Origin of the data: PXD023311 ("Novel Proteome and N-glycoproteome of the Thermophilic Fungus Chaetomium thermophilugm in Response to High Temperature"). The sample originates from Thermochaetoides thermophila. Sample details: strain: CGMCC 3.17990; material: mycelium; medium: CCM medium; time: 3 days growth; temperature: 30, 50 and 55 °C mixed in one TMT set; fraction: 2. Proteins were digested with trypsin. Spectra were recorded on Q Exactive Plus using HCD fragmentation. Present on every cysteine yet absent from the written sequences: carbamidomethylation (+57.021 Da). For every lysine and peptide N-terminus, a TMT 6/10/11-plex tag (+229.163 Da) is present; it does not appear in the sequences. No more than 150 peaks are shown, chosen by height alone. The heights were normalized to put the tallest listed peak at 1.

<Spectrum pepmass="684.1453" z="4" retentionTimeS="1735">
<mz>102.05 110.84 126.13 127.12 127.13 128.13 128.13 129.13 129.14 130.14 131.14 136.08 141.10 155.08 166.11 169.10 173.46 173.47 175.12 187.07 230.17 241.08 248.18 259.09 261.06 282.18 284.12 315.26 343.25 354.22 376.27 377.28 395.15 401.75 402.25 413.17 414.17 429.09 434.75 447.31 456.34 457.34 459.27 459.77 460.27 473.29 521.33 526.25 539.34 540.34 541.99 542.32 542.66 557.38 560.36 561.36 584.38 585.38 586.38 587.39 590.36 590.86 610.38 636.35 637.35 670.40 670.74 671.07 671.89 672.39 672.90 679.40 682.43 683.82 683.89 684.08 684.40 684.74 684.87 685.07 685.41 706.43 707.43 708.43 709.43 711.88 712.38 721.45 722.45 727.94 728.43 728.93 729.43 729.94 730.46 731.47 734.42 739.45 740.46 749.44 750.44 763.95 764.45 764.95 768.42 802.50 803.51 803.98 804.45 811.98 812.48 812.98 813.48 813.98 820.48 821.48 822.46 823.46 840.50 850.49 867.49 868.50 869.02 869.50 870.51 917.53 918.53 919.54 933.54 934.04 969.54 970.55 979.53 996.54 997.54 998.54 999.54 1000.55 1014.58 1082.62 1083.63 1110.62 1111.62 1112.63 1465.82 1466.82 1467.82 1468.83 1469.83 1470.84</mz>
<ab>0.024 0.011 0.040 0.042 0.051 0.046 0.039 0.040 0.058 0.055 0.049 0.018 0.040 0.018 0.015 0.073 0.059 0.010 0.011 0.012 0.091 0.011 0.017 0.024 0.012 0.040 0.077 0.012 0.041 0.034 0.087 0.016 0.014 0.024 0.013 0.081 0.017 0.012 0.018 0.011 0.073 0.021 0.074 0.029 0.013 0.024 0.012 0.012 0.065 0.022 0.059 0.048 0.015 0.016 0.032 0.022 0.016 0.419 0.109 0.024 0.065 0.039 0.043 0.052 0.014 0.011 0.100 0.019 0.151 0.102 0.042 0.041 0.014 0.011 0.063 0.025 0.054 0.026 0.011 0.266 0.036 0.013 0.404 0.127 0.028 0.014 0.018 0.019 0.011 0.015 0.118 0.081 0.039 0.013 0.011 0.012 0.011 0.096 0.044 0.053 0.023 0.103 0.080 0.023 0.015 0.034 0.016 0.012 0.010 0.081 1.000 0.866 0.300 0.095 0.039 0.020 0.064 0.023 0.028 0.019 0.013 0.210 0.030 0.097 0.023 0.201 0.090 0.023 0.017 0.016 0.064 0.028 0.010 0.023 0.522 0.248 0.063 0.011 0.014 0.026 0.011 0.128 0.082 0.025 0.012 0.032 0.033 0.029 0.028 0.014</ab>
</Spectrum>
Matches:
* LIEPGEELPALYKDPAYK (99%)
Molecular formula: C120[13C]12H208N23[15N]3O35
Calculated mass: 2732.5609 Da
Precursor error: -3.2 ppm
Share of listed intensity explained: 84%
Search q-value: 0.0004
Protein's organism: Chaetomium thermophilum
Annotated peaks:
102.05	imm. E
126.13	reporter
127.12	reporter
127.13	reporter
128.13	reporter
128.13	reporter
129.13	reporter
129.14	reporter
130.14	reporter
131.14	reporter
136.08	imm. Y
141.10	int(PA-CO)
155.08	int(PG)
169.10	int(PA)
187.07	int(GE)
230.17	whole tag
241.08	int(EE-H2O)
259.09	int(EE)
282.18	int(LPA)
284.12	int(EPG)
315.26	a1
343.25	b1
354.22	y4(2+)
376.27	y1
377.28	y1+i
413.17	int(EPGE)
414.17	int(EPGE)+i
456.34	b2
457.34	b2+i
473.29	int(KD)
521.33	y2-H2O
526.25	int(PGEEL)
539.34	y2
540.34	y2+i
541.99	y10(3+)
542.32	y10(3+)+i
542.66	y10(3+)+2i
557.38	a3
585.38	b3
586.38	b3+i
587.39	b3+2i
590.36	y6(2+)
590.86	y6(2+)+i
610.38	y3
636.35	int(YKD)
637.35	int(YKD)+i
671.89	y7(2+)
672.39	y7(2+)+i
672.90	y7(2+)+2i
682.43	b4
707.43	y4
708.43	y4+i
709.43	y4+2i
721.45	b5-H2O
722.45	b5-H2O+i
728.43	y8(2+)
728.93	y8(2+)+i
729.43	y8(2+)+2i
729.94	y8(2+)+3i
739.45	b5
740.46	b5+i
749.44	int(LYKD)
750.44	int(LYKD)+i
763.95	y9(2+)
764.45	y9(2+)+i
764.95	y9(2+)+2i
802.50	int(PALYK)
803.51	int(PALYK)+i
804.45	y5-H2O
812.48	y10(2+)
812.98	y10(2+)+i
813.48	y10(2+)+2i
813.98	y10(2+)+3i
822.46	y5
823.46	y5+i
840.50	a6
850.49	b6-H2O
868.50	b6
869.02	y11(2+)
869.50	b6+i
870.51	b6+2i
917.53	int(PALYKD)
918.53	int(PALYKD)+i
919.54	int(PALYKD)+2i
933.54	y12(2+)
934.04	y12(2+)+i
969.54	a7
970.55	a7+i
979.53	b7-H2O
997.54	b7
998.54	b7+i
999.54	b7+2i
1000.55	b7+3i
1082.62	a8
1083.63	a8+i
1110.62	b8
1111.62	b8+i
1112.63	b8+2i